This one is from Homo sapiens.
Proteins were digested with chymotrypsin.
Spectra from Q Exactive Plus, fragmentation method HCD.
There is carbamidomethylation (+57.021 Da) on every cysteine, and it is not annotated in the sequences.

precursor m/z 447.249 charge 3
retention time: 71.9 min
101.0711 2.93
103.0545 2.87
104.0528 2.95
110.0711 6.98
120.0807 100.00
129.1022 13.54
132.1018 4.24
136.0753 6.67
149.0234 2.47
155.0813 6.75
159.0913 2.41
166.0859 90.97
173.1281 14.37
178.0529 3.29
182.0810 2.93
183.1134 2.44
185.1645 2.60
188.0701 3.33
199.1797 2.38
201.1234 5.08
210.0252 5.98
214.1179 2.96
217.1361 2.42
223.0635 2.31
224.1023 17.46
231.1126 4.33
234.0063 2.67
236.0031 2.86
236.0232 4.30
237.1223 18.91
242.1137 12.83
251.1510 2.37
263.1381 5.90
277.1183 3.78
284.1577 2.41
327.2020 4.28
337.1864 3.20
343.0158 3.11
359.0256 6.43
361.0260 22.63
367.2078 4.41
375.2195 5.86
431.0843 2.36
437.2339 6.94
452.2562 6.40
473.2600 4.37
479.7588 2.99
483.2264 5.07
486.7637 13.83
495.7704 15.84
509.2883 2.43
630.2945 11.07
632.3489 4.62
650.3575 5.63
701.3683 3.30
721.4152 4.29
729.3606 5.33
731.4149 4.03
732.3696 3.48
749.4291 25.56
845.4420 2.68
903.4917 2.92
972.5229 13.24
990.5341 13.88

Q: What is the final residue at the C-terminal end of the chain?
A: Phenylalanine (F).

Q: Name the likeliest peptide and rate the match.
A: {"KTHPSVVPGSIAF": 0.99}

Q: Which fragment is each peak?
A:
- 110.0711: imm H
- 120.0807: imm F
- 155.0813: PG internal
- 166.0859: y1
- 173.1281: SI-CO internal
- 183.1134: SI-H2O internal
- 201.1234: SI internal
- 224.1023: PGS-H2O internal
- 237.1223: y2
- 242.1137: PGS internal
- 284.1577: PSV internal
- 367.2078: b3
- 375.2195: b7++
- 437.2339: y4
- 452.2562: b9++
- 486.7637: b10-H2O++
- 495.7704: b10++
- 632.3489: b6-H2O
- 650.3575: b6
- 731.4149: b7-H2O
- 749.4291: b7
- 903.4917: b9
- 972.5229: b10-H2O
- 990.5341: b10

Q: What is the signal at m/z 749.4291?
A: m/z 749.4291 is labelled b7, which refers to the first 7 residues (KTHPSVV), charge 1+.

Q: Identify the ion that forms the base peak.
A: The peak at m/z 120.0807 comes from imm F, that is, the immonium ion of phenylalanine.

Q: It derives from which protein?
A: Vesicle-fusing ATPase (NSF, P46459), residues 50 to 62.